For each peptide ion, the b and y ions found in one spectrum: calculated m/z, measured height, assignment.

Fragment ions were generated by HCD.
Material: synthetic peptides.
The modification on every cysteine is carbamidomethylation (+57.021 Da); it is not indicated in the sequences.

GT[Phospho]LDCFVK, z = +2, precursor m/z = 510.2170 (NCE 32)
147.11/57 (y(1)),
239.04/3 (b(2)),
246.18/19 (y(2)),
391.20/6 (y(6)++),
393.25/10 (y(3)),
553.28/31 (y(4)),
668.31/100 (y(5)),
781.39/36 (y(6))

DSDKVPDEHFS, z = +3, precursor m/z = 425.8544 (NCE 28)
106.05/12 (y(1)),
203.07/27 (b(2)),
253.12/18 (y(2)),
318.09/3 (b(3)),
366.15/100 (y(6)++),
379.17/1 (b(7)++),
390.18/23 (y(3)),
415.69/2 (y(7)++),
446.19/21 (b(4)),
479.74/11 (y(8)++),
512.22/3 (b(9)++),
519.22/24 (y(4)),
537.25/21 (y(9)++),
545.26/33 (b(5)),
580.76/15 (y(10)++),
585.76/3 (b(10)++),
634.25/32 (y(5)),
642.31/1 (b(6)),
731.30/99 (y(6)),
830.37/14 (y(7)),
886.38/3 (b(8))

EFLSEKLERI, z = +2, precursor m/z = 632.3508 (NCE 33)
132.10/7 (y(1)),
277.12/43 (b(2)),
288.20/9 (y(2)),
329.72/4 (y(5)++),
417.25/17 (y(3)),
437.75/27 (y(7)++),
494.30/31 (y(8)++),
530.33/23 (y(4)),
566.80/30 (b(9)++),
567.83/10 (y(9)++),
658.42/35 (y(5)),
787.47/28 (y(6)),
874.50/100 (y(7)),
987.58/39 (y(8)),
1132.60/4 (b(9)),
1134.65/5 (y(9))

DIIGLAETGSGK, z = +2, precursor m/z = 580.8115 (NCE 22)
204.13/2 (y(2)),
229.12/65 (b(2)),
291.17/3 (y(3)),
342.20/25 (b(3)),
348.19/5 (y(4)),
381.70/2 (y(8)++),
399.22/26 (b(4)),
449.24/7 (y(5)),
466.76/92 (y(10)++),
512.31/15 (b(5)),
523.30/1 (y(11)++),
578.28/19 (y(6)),
583.34/7 (b(6)),
649.32/56 (y(7)),
712.39/2 (b(7)),
762.40/18 (y(8)),
813.44/2 (b(8)),
819.42/100 (y(9)),
932.50/44 (y(10))

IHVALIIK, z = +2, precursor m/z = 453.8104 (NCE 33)
147.11/63 (y(1)),
251.15/65 (b(2)),
260.20/36 (y(2)),
350.22/16 (b(3)),
373.28/8 (y(3)),
397.27/100 (y(7)++),
421.26/40 (b(4)),
486.36/5 (y(4)),
534.34/62 (b(5)),
557.40/24 (y(5)),
647.42/28 (b(6)),
656.47/58 (y(6)),
793.53/6 (y(7))

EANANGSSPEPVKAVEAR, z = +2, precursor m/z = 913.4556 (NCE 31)
175.12/13 (y(1)),
201.09/7 (b(2)),
246.16/40 (y(2)),
315.13/27 (b(3)),
375.20/15 (y(3)),
386.17/13 (b(4)),
474.27/13 (y(4)),
500.21/4 (b(5)),
545.30/33 (y(5)),
548.31/11 (y(10)++),
557.23/4 (b(6)),
591.83/13 (y(11)++),
663.85/9 (y(13)++),
673.40/20 (y(6)),
720.88/15 (y(14)++),
756.39/11 (y(15)++),
772.47/4 (y(7)),
813.42/9 (y(16)++),
848.93/5 (y(17)++),
869.52/56 (y(8)),
957.39/9 (b(10)),
998.56/4 (y(9)),
1095.62/100 (y(10)),
1182.65/40 (y(11)),
1269.68/18 (y(12)),
1326.70/38 (y(13)),
1352.64/4 (b(14)),
1440.74/20 (y(14)),
1451.71/5 (b(15)),
1511.78/5 (y(15))

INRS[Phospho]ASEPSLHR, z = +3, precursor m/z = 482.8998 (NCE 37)
156.59/4 (y(2)++),
175.12/45 (y(1)),
213.13/2 (y(3)++),
228.13/2 (b(2)),
256.65/1 (y(4)++),
305.18/33 (y(5)++),
312.18/32 (y(2)),
384.24/7 (b(3)),
425.26/38 (y(3)),
512.29/100 (y(4)),
609.35/98 (y(5)),
738.39/1 (y(6)),
896.46/4 (y(8))

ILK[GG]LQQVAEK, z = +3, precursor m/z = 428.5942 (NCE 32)
147.11/100 (y(1)),
227.18/40 (b(2)),
276.16/19 (y(2)),
347.19/72 (y(3)),
446.26/57 (y(4)),
469.31/34 (b(3)),
574.32/29 (y(5)),
702.38/23 (y(6)),
815.46/63 (y(7))

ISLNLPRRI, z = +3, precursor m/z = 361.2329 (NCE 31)
201.12/11 (b(2)),
271.18/4 (y(4)++),
288.20/2 (y(2)),
327.72/2 (y(5)++),
384.75/22 (y(6)++),
441.29/19 (y(7)++),
475.80/2 (b(8)++),
484.80/100 (y(8)++),
541.36/3 (y(4)),
638.39/6 (b(6)),
768.48/2 (y(6))

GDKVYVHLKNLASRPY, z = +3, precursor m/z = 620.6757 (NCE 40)
173.06/9 (b(2)),
182.08/11 (y(1)),
279.13/67 (y(2)),
282.14/2 (b(5)++),
301.15/13 (b(3)),
400.21/100 (b(7)++),
435.24/7 (y(3)),
474.77/7 (y(8)++),
522.27/25 (y(4)),
531.31/3 (y(9)++),
563.28/12 (b(5)),
593.30/55 (y(5)),
599.84/30 (y(10)++),
634.36/5 (b(11)++),
649.37/7 (y(11)++),
662.35/13 (b(6)),
706.39/41 (y(6)),
713.40/1 (b(13)++),
730.90/7 (y(12)++),
780.44/6 (y(13)++),
799.41/7 (b(7)),
820.43/88 (y(7)),
912.49/2 (b(8)),
948.53/75 (y(8)),
1061.61/45 (y(9)),
1198.67/16 (y(10)),
1297.74/3 (y(11))

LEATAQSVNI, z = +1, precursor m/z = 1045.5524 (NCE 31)
243.13/100 (b(2)),
246.14/41 (y(2)),
314.17/96 (b(3)),
415.22/40 (b(4)),
486.26/88 (b(5)),
560.30/48 (y(5)),
614.31/92 (b(6)),
701.35/39 (b(7))

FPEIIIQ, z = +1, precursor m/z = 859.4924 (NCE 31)
147.08/17 (y(1)),
245.13/23 (b(2)),
260.16/15 (y(2)),
374.17/92 (b(3)),
487.26/100 (b(4)),
600.34/66 (b(5)),
713.42/14 (b(6))

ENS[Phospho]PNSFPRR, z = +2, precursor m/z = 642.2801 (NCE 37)
175.12/51 (y(1)),
428.27/11 (y(3)),
437.24/100 (y(7)++),
662.37/8 (y(5)),
873.47/12 (y(7))

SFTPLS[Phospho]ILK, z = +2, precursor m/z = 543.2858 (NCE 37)
147.11/34 (y(1)),
235.11/100 (b(2)),
260.20/18 (y(2)),
336.16/17 (b(3)),
373.28/8 (y(3)),
375.71/39 (y(6)++),
426.24/3 (y(7)++),
540.28/8 (y(4)),
750.42/24 (y(6)),
851.46/9 (y(7))